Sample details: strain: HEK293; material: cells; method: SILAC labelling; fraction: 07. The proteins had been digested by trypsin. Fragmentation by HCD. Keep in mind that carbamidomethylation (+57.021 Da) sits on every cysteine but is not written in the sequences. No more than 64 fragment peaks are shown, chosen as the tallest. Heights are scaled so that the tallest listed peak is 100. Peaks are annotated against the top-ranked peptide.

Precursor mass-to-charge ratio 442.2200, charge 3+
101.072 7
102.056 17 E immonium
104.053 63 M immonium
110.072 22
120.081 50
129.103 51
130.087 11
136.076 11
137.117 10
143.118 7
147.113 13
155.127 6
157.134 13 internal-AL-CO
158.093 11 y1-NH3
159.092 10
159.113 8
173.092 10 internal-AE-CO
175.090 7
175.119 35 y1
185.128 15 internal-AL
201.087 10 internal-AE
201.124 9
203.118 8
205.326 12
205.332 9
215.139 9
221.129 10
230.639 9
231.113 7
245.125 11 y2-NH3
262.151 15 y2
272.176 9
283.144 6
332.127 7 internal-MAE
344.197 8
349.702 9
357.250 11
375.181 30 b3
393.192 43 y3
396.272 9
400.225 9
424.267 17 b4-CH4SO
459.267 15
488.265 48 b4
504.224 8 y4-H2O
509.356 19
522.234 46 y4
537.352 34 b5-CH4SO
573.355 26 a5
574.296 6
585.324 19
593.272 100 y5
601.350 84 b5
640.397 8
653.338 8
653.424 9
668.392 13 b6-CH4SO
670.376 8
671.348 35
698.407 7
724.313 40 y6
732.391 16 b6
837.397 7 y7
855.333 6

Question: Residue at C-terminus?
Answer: The residue is arginine (R).

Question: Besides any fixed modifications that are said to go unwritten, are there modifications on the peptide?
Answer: Yes. To report: oxidation on M2.

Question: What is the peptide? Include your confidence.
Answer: RM[Oxidation]ALLMAEMSR [0.90]

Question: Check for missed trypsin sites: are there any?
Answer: After R1; 1 in total.

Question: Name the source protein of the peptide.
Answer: Vinculin (VCL, P18206), residues 993 to 1003.

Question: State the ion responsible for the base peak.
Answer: You are looking at y5 at m/z 593.272, which corresponds to the last 5 residues (AEMSR), charge 1+.

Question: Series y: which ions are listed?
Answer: y1, y2, y3, y4, y5, y6 and y7.